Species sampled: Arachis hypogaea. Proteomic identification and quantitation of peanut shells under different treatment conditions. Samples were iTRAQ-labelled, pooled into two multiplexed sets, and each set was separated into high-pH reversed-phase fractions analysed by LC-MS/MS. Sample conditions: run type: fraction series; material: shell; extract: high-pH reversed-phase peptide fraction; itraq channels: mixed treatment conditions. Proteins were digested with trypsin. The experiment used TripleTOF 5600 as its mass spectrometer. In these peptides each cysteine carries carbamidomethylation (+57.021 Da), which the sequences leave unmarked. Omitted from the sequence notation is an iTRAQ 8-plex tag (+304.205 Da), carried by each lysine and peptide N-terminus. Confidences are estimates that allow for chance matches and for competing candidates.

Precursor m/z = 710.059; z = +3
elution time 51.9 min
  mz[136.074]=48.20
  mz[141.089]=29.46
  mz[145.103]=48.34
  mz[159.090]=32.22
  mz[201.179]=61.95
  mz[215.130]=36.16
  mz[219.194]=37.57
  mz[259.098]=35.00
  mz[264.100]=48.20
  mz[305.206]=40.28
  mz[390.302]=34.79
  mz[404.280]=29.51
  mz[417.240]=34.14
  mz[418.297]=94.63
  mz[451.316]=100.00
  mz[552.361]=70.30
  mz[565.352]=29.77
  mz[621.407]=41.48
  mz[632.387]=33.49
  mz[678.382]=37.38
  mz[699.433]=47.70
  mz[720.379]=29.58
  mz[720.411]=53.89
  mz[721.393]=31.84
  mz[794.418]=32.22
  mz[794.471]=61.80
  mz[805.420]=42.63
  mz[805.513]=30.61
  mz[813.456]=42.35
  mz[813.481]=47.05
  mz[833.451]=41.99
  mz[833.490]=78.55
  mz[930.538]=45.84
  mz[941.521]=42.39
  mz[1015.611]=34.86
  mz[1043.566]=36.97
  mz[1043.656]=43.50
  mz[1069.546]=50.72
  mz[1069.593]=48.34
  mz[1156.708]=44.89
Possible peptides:
- LFDNFQFVNFTK, 99%
PTMs: only the fixed ones
Calculated mass: 2127.1614 Da
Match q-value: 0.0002
Observed mass: 2127.155 Da
Residues whose order the peaks leave open: F2-F5, F7-V8
Assigned peaks: 451.316 -> y1 | 418.297 -> b1 | 552.361 -> y2 | 1069.546 -> b6 | 699.433 -> y3 | 813.481 -> y4 | 941.521 -> b5 | 390.302 -> a1